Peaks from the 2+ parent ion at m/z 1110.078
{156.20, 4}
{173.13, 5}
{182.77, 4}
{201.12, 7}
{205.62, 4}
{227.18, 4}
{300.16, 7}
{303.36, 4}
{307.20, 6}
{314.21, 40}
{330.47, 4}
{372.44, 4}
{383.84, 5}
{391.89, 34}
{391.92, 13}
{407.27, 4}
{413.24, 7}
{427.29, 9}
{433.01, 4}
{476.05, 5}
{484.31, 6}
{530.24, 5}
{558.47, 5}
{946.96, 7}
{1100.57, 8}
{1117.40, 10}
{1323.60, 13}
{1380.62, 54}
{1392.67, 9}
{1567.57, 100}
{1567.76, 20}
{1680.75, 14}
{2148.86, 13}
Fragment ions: 407.27 y3, 1323.60 y12, 1380.62 y13, 201.12 b2, 314.21 b3, 427.29 b4, 173.13 a2, 300.16 internal-LGE, 413.24 internal-LLGE
Possible peptides:
  SIILLGEIGGDSEEQAAEFLK (prob. 90%)
Calculated monoisotopic mass: 2218.1369 Da | Share of listed intensity explained: 33% | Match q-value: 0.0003 | Protein: Succinate--CoA ligase [ADP/GDP-forming] subunit alpha, mitochondrial (G4VI16) | Taxon: Schistosoma mansoni | Residues whose order the peaks leave open: S1-I2, L5-I8, G10-E18, F19-K21

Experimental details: The sample was prepared from Schistosoma mansoni. Experimental condition: material: esophageal fragment of adult worm; time: adult, 45 days after mouse infection. Digestion of the proteins employed trypsin. Acquisition was done on Q Exactive HF.